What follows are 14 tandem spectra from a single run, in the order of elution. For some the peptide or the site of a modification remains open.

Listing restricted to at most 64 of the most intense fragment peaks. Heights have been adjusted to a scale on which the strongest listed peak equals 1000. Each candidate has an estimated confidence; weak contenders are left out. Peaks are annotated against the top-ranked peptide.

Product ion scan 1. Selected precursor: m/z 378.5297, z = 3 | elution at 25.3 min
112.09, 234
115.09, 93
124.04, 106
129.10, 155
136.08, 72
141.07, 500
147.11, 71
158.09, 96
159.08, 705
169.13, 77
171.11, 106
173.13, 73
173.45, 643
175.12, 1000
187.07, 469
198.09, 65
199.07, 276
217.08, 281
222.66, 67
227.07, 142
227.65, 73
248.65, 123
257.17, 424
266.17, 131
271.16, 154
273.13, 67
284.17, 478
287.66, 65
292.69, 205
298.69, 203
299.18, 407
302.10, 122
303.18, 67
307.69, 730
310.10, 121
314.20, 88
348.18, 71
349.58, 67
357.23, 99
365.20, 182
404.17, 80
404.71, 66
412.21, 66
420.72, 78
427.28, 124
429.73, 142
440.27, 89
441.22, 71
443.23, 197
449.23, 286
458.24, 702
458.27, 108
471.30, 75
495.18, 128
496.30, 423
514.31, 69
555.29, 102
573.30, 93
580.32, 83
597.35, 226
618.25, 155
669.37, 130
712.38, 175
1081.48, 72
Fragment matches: no assignments
Top candidate: no reliable match

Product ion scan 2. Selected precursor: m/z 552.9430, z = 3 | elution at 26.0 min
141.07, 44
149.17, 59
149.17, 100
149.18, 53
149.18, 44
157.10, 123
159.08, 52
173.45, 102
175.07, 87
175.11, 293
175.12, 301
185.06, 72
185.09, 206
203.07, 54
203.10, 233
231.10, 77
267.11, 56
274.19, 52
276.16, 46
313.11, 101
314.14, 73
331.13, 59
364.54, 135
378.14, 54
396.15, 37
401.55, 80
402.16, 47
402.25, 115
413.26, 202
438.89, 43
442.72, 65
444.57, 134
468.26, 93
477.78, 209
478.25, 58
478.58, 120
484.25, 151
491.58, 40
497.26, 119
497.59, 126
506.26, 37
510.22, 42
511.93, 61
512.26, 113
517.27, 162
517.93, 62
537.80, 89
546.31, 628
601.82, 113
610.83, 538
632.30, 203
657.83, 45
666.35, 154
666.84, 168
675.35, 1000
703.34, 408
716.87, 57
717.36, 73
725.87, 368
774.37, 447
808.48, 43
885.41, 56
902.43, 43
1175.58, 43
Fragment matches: no assignments
Top candidate: no peptide assigned

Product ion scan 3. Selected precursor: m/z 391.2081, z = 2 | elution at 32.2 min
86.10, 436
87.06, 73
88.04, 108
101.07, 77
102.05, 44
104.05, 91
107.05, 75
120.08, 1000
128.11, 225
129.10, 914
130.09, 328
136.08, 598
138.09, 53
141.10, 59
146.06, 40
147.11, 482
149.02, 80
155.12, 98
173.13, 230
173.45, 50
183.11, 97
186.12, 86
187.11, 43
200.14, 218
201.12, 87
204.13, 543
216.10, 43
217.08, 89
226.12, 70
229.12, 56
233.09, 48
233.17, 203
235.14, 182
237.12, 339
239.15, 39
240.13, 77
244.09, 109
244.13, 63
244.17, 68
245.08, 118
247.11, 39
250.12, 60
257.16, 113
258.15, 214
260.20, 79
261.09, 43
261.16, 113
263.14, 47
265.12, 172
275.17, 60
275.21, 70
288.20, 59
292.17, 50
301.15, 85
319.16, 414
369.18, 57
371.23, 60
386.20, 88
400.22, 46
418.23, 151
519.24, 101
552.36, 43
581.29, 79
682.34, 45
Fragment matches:
mz,ion
147.11,y1
204.13,y2
319.16,y3
418.23,y4
581.29,y5
682.34,y6
201.12,b2
129.10,y1-18
130.09,y1-17
186.12,y2-18
187.11,y2-17
301.15,y3-18
400.22,y4-18
183.11,b2-18
173.13,a2
88.04,immonium D
136.08,immonium Y
Top candidate: VTYVDGK
Certainty: very strong, 98%

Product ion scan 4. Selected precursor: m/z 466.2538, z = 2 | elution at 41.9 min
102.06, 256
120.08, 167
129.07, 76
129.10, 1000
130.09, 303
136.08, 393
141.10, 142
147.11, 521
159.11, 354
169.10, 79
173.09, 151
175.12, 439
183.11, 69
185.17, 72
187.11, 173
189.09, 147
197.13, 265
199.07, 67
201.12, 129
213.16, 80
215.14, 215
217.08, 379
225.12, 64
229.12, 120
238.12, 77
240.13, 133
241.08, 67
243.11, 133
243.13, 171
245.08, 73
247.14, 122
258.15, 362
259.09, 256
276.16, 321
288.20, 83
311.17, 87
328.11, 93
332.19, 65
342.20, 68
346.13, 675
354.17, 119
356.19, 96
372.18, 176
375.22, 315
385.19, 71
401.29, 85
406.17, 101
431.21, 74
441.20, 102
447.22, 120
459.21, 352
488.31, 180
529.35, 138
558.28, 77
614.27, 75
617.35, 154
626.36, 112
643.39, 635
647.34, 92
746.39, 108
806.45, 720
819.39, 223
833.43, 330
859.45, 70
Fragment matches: no assignments
Top candidate: unidentified

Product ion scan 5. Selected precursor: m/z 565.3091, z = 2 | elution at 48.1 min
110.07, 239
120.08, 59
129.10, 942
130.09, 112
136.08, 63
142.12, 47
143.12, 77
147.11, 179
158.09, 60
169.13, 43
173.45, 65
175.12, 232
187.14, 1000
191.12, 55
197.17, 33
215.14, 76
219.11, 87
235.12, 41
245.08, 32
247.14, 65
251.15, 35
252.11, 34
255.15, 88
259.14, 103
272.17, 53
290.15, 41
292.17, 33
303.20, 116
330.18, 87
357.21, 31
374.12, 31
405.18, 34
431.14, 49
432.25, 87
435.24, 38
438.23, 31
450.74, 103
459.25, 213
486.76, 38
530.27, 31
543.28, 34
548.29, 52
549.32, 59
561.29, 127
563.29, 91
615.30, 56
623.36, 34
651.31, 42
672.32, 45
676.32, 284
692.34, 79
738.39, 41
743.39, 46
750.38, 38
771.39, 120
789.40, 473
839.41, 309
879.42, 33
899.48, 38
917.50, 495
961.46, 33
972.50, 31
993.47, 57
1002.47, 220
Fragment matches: no assignments
Top candidate: no peptide assigned
Seems to contain ions of: KYFEQYPR (2+, m/z 565.79): y1 175.12, y2 272.17, b2 292.17, y3 435.24, y4 563.29, y5 692.34, y6 839.41, y7 1002.47

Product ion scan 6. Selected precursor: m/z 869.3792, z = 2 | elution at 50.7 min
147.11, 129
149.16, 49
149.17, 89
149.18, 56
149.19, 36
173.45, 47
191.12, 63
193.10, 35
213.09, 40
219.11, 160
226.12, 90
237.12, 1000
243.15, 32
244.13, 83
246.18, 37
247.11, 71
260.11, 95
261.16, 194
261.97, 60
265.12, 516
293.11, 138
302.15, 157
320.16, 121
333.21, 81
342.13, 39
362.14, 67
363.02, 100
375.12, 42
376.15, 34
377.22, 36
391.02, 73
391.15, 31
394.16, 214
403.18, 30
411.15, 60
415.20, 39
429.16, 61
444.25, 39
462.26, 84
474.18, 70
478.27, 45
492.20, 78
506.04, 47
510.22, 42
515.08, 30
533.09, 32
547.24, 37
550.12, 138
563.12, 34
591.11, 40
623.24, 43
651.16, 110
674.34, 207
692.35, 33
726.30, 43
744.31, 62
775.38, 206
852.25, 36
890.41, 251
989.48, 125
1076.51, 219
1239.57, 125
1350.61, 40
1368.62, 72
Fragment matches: no assignments
Top candidate: unknown

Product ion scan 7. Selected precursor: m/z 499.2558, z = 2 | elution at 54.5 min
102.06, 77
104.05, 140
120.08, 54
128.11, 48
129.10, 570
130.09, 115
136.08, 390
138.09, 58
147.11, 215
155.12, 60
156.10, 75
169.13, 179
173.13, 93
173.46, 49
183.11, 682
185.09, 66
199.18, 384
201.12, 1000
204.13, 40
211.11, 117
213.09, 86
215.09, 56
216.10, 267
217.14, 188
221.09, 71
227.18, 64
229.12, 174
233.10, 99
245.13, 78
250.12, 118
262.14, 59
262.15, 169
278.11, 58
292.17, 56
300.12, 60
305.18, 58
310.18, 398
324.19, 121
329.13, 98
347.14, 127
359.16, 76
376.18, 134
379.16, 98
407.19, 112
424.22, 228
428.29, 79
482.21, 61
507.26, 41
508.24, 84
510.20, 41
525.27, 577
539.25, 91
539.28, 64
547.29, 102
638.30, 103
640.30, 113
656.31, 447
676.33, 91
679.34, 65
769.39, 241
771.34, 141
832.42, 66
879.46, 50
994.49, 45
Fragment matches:
mz,ion
147.11,y1
310.18,y2
424.22,y3
525.27,y4
656.31,y5
769.39,y6
229.12,b2
129.10,y1-18
130.09,y1-17
292.17,y2-18
407.19,y3-17
507.26,y4-18
508.24,y4-17
638.30,y5-18
211.11,b2-18
324.19,b3-18
102.06,a1
201.12,a2
215.09,internal MT-18
216.10,internal TN
217.14,internal LM-28
233.10,internal MT
245.13,internal LM
250.12,internal NY-28
278.11,internal NY
329.13,internal MTN-18
347.14,internal MTN
379.16,internal TNY
510.20,internal MTNY
104.05,immonium M
136.08,immonium Y
Top candidate: EVLMTNYK
Certainty: very strong, 98%

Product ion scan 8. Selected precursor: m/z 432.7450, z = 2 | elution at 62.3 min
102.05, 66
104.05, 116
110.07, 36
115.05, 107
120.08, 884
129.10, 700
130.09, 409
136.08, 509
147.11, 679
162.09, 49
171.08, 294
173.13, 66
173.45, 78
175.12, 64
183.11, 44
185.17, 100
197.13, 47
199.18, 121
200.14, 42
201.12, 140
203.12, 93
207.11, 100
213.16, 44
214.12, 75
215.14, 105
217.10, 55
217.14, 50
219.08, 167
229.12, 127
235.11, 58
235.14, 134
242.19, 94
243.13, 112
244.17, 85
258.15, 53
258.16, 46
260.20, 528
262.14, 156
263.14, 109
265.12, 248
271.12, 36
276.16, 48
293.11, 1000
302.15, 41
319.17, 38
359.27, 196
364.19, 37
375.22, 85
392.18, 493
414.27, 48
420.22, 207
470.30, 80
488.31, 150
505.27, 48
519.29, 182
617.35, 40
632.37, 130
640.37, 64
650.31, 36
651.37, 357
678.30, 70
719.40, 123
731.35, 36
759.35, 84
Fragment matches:
mz,ion
147.11,y1
260.20,y2
359.27,y3
488.31,y4
651.37,y5
115.05,b2
214.12,b3
129.10,y1-18
130.09,y1-17
242.19,y2-18
470.30,y4-18
392.18,internal VYE
505.27,internal YEVL
102.05,immonium E
136.08,immonium Y
Top candidate: GGVYEVLK
Certainty: strong, 95%

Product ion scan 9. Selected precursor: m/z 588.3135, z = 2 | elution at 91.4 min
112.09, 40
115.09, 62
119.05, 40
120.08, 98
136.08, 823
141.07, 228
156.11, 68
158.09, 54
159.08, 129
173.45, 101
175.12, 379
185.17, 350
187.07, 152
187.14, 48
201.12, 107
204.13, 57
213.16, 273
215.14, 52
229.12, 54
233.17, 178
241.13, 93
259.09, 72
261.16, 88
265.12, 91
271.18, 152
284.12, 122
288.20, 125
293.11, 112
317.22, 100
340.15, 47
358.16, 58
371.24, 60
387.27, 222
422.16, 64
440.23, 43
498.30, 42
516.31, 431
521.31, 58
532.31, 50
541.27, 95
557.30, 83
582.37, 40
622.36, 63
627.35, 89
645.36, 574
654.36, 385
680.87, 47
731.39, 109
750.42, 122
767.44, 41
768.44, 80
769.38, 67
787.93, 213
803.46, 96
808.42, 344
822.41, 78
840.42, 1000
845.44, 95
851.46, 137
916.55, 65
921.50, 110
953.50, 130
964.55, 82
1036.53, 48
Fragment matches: no assignments
Top candidate: none found
Seems to contain ions of: ADLTRPADIYEEVIR (3+, m/z 587.65): y1 175.12, b2 187.07, y2 288.20, y3 387.27, y4 516.31, b5 557.30, y5 645.36, b6 654.36, y6 808.42, b8 840.42, y7 921.50, b9 953.50, y8 1036.53

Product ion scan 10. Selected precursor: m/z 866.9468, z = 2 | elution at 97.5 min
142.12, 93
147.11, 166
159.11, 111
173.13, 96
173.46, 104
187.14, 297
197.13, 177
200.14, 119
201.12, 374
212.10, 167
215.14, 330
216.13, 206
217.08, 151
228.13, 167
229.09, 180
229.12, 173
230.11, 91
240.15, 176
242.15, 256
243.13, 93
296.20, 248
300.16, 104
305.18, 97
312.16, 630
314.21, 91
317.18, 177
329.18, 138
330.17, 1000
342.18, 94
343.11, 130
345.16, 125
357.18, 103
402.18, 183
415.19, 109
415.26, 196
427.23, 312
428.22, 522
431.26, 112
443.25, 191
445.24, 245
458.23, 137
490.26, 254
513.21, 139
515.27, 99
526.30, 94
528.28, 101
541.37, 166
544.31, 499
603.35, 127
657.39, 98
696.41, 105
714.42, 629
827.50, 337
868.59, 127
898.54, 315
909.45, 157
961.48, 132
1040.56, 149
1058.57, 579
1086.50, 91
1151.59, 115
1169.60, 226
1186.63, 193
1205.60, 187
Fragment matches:
mz,ion
147.11,y1
431.26,y4
961.48,y10
1205.60,y12
415.19,b4
528.28,b5
200.14,y2-18
201.12,y2-17
159.11,a2
Top candidate: SVNNIMIDMAGGVNVAK
Certainty: weak, 50%
Probable co-eluting peptide: LSILEEDTDIIGQSAK (2+, m/z 866.46): y3 305.18, b3 314.21, y5 490.26, y6 603.35

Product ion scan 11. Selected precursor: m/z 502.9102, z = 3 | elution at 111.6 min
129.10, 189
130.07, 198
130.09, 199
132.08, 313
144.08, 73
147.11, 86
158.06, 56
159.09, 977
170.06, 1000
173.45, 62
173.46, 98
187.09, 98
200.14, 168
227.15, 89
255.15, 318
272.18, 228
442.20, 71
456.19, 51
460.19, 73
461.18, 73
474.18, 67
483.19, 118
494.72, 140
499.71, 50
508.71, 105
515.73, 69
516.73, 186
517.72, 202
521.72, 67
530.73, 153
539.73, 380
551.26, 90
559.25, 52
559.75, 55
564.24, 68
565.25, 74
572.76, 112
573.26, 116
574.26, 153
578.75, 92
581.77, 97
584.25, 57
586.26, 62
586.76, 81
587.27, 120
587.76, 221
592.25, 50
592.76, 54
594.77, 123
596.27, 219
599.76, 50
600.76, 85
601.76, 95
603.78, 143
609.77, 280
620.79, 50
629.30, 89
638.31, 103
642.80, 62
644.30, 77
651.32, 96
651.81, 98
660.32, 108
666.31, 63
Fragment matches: no assignments
Top candidate: unknown

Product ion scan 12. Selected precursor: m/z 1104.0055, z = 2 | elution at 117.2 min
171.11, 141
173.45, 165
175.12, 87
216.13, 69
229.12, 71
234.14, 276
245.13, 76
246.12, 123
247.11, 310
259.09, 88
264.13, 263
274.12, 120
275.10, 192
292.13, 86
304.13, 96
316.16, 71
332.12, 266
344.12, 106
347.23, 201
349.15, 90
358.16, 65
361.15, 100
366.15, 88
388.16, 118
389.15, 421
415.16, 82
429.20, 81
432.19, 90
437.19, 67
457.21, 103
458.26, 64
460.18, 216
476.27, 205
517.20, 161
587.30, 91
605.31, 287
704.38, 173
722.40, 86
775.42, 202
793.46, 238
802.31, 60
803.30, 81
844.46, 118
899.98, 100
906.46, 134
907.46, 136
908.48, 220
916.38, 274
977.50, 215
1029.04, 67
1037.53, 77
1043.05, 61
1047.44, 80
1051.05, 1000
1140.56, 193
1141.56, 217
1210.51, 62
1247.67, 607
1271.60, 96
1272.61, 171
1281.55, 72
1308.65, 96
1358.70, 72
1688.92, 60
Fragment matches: no assignments
Top candidate: not identified
Seems to contain ions of: QYGGAGGDNLMYAMAVEELSK (2+, m/z 1102.51): y2 234.14, b2 292.13, y3 347.23, b3 349.15, y4 476.27, y5 605.31, y6 704.38, y7 775.42, y8 906.46, y9 977.50, y10 1140.56, y11 1271.60

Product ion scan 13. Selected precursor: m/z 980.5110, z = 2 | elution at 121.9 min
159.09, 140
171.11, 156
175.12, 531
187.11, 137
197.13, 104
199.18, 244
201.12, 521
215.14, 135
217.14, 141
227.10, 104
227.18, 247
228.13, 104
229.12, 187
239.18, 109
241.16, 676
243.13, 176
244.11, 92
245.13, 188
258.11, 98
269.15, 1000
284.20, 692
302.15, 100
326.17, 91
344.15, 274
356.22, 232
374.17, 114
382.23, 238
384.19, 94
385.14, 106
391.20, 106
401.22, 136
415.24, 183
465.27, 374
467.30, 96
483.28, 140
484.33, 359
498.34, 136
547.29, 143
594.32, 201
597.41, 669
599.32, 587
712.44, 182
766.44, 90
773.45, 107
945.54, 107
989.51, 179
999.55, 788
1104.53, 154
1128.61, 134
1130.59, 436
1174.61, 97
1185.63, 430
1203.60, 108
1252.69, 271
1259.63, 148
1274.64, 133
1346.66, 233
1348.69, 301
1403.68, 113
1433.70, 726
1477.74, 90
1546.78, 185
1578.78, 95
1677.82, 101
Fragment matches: no assignments
Top candidate: unassigned
Seems to contain ions of: GIIMISSEMPELLGVTDR (2+, m/z 981.01): b2 171.11, y1 175.12, b3 284.20, y3 391.20, b4 415.24, y5 547.29, y7 773.45, y9 999.55, y10 1130.59, y11 1259.63, y12 1346.66, y13 1433.70, y14 1546.78, y15 1677.82

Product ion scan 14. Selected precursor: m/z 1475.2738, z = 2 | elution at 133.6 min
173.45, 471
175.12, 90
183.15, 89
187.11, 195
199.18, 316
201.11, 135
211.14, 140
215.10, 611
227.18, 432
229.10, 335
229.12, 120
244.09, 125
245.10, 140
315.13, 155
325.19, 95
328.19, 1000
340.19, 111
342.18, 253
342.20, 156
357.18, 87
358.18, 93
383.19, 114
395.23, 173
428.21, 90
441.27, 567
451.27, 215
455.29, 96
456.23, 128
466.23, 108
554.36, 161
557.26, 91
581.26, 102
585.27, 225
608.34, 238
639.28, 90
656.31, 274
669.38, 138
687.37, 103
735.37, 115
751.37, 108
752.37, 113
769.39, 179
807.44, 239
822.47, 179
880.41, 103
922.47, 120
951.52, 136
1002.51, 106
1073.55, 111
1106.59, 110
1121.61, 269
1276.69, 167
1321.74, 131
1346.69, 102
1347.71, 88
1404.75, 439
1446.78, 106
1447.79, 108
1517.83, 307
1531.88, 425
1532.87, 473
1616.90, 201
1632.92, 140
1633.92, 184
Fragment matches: no assignments
Top candidate: unknown

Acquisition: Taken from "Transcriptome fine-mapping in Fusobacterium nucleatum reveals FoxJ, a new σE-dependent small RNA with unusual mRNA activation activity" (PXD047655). The sample material stems from Fusobacterium nucleatum subsp. nucleatum ATCC 23726. Recorded for this sample: strain: ATCC 23726; material: cells; genome: NZ_CP028109.1. Proteolysis: trypsin. Acquired on Orbitrap Fusion with HCD.